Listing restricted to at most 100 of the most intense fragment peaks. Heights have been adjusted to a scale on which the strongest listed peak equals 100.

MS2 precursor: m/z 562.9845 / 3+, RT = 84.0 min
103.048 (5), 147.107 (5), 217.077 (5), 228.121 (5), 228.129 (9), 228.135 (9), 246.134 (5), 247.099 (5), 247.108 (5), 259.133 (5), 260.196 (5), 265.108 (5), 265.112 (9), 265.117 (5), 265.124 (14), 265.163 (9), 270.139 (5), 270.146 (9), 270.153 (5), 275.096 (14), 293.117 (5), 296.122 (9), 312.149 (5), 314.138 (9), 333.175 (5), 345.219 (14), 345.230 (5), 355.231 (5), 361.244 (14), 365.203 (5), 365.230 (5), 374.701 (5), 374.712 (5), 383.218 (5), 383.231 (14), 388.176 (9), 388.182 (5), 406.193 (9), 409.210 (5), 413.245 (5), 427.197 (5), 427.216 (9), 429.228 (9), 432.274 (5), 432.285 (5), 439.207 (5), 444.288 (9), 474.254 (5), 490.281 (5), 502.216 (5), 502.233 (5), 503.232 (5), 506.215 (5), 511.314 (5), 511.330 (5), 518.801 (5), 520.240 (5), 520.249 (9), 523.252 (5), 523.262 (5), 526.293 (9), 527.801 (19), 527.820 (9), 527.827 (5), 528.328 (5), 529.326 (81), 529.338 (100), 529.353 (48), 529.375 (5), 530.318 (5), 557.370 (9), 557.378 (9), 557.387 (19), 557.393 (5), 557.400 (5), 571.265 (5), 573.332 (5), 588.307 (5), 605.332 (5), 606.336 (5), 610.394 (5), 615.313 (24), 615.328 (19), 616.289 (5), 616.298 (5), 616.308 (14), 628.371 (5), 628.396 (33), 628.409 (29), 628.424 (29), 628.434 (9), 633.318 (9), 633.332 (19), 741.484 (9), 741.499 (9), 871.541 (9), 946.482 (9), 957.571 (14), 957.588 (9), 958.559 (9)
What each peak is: 260.196 -> y2 +LK, 361.244 -> y3 +T, 432.285 -> y4 +A, 529.338 -> y5 +P, 628.409 -> y6 +V, 741.484 -> y7 +I, 957.571 -> y9 +SE, 527.820 -> y10++ +P, 293.117 -> b2 +EY, 406.193 -> b3 +L, 520.240 -> b4 +N, 633.318 -> b5 +L, 511.330 -> y5-H2O, 610.394 -> y6-H2O, 518.801 -> y10-H2O++, 388.182 -> b3-H2O, 502.233 -> b4-H2O, 615.313 -> b5-H2O, 616.298 -> b5-NH3, 265.117 -> a2, 605.332 -> a5, 270.146 -> internal PAT, 296.122 -> internal PSE-H2O, 314.138 -> internal PSE, 383.231 -> internal PATL, 427.216 -> internal LPSE
Best match: EYLNLPSEIVPATLK [secure, 99%]
Chemical formula: C78H127N17O24; Calculated mass: 1685.9240 Da; Share of listed intensity explained: 32%; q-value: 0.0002; Protein's organism: Chlamydomonas reinhardtii; Observed mass: 1685.932 Da; Order not fixed by the main ion series: E1-Y2, S7-E8, L14-K15

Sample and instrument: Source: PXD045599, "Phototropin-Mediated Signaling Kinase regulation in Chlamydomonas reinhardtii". The sample analysed here came from Chlamydomonas reinhardtii. Protein digestion was performed with trypsin. The instrument used was TripleTOF 5600.